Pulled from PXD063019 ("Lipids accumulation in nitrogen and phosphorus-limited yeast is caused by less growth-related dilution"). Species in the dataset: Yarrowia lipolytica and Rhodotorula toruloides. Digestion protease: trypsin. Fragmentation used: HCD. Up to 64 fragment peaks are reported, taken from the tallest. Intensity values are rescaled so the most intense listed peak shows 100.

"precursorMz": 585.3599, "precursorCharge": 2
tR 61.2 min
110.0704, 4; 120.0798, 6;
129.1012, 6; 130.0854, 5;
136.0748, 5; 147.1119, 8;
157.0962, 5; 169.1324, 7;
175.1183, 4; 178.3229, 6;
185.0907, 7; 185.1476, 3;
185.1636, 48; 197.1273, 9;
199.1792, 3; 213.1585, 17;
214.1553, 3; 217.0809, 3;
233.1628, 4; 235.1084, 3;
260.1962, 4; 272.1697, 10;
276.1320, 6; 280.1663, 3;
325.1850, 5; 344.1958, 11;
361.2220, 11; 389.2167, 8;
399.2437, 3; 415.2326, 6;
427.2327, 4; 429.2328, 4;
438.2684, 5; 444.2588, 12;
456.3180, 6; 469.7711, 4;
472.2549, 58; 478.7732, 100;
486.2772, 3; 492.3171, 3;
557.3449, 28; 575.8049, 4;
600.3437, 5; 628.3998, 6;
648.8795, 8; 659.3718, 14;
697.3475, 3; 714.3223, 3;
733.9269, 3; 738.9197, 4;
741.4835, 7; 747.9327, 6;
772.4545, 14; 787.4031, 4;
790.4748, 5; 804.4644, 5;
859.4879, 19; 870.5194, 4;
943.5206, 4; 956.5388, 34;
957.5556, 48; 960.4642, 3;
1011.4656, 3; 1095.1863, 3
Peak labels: y(1) +K (147.1119), y(4) +PLV (456.3180), y(6) +AT (628.3998), y(7) +I (741.4835), y(8) +E (870.5194), y(9) +S (957.5556), b(2) +VI (213.1585), b(4) +SE (429.2328), y(1)-18 (129.1012), y(1)-17 (130.0854), a(2) (185.1636)
Likeliest peptide: VISEIATPLVK - 0.98
Modified residues: none
Elemental formula: C54H96N12O16
Share of listed intensity explained: 24%
Precursor neutral mass: 1168.705 Da
Residues whose order the peaks leave open: V1-I2, A6-T7, P8-V10